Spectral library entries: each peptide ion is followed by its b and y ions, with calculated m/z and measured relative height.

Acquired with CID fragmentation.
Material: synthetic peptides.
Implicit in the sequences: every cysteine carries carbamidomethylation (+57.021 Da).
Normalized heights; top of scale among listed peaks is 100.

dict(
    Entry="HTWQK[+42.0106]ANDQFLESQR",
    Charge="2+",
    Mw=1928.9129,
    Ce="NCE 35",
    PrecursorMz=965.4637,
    peaks=[(303.178,2,"y2"),(390.210,33,"y3"),(425.193,4,"b3"),(454.722,1,"b7²⁺"),(512.236,1,"b8²⁺"),(519.252,20,"y4"),(553.252,7,"b4"),(632.336,24,"y5"),(706.341,5,"b11²⁺"),(723.357,32,"b5"),(753.371,2,"y12²⁺"),(779.405,25,"y6"),(794.394,21,"b6"),(814.379,3,"b13²⁺"),(846.410,11,"y13²⁺"),(878.408,2,"b14²⁺"),(896.934,7,"y14²⁺"),(907.463,100,"y7"),(908.437,36,"b7"),(1022.490,23,"y8"),(1023.464,82,"b8"),(1136.533,59,"y9"),(1151.523,12,"b9"),(1207.570,79,"y10"),(1298.591,16,"b10"),(1377.676,58,"y11"),(1411.675,17,"b11"),(1505.734,32,"y12"),(1540.718,33,"b12"),(1627.750,2,"b13"),(1691.814,68,"y13"),(1755.808,8,"b14"),(1792.861,8,"y14")]
)

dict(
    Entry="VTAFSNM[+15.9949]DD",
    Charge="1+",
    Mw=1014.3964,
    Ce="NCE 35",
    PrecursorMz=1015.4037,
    peaks=[(396.107,16,"y3"),(419.229,2,"b4"),(506.261,4,"b5"),(510.150,24,"y4"),(597.182,69,"y5"),(620.304,14,"b6"),(744.250,100,"y6"),(767.339,38,"b7"),(815.288,99,"y7"),(882.366,77,"b8"),(916.335,16,"y8")]
)

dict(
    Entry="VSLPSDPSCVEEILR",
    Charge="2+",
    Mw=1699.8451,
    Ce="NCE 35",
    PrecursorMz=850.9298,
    peaks=[(300.192,4,"b3"),(530.330,1,"y4"),(599.304,7,"b6"),(659.372,2,"y5"),(696.356,2,"b7"),(701.338,100,"y12²⁺"),(758.441,24,"y6"),(801.396,1,"y14²⁺"),(918.471,1,"y7"),(1005.503,3,"y8"),(1102.556,28,"y9"),(1217.583,4,"y10"),(1304.615,2,"y11"),(1401.668,8,"y12")]
)

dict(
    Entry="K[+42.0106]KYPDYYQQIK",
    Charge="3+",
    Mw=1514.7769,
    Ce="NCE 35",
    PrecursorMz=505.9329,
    peaks=[(147.113,5,"y1"),(258.661,5,"y4²⁺"),(260.197,6,"y2"),(280.166,2,"b4²⁺"),(299.208,15,"b2"),(337.679,72,"b5²⁺"),(340.192,36,"y5²⁺"),(388.255,21,"y3"),(419.211,61,"b6²⁺"),(421.724,46,"y6²⁺"),(462.271,24,"b3"),(500.742,22,"b7²⁺"),(516.314,84,"y4"),(527.764,11,"y8²⁺"),(559.324,2,"b4"),(564.772,21,"b8²⁺"),(609.295,10,"y9²⁺"),(628.801,25,"b9²⁺"),(673.343,6,"y10²⁺"),(674.351,53,"b5"),(679.377,100,"y5"),(685.343,39,"b10²⁺"),(837.414,40,"b6"),(842.441,38,"y6"),(957.468,5,"y7"),(1000.477,4,"b7"),(1128.536,1,"b8")]
)

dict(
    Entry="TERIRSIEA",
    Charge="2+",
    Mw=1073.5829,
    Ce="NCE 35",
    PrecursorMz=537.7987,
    peaks=[(219.098,4,"y2"),(231.098,4,"b2"),(328.696,15,"b5²⁺"),(332.182,2,"y3"),(372.212,11,"b6²⁺"),(387.199,23,"b3"),(419.214,2,"y4"),(422.754,81,"y7²⁺"),(428.754,13,"b7²⁺"),(487.275,7,"y8²⁺"),(493.275,100,"b8²⁺"),(500.283,4,"b4"),(575.315,6,"y5"),(656.384,2,"b5"),(688.399,16,"y6"),(743.416,1,"b6"),(844.500,1,"y7"),(856.500,3,"b7")]
)

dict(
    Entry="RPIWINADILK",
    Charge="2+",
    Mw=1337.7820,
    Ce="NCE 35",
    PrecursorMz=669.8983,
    peaks=[(254.161,2,"b2"),(260.197,13,"y2"),(367.245,2,"b3"),(373.281,24,"y3"),(426.248,2,"b7²⁺"),(483.761,20,"b8²⁺"),(488.308,3,"y4"),(540.303,9,"b9²⁺"),(553.325,6,"b4"),(559.345,2,"y5"),(591.848,1,"y10²⁺"),(596.846,4,"b10²⁺"),(780.452,5,"b6"),(786.472,2,"y7"),(851.489,5,"b7"),(966.516,100,"b8"),(972.551,3,"y8"),(1079.600,61,"b9"),(1085.635,2,"y9"),(1182.688,13,"y10"),(1192.684,53,"b10")]
)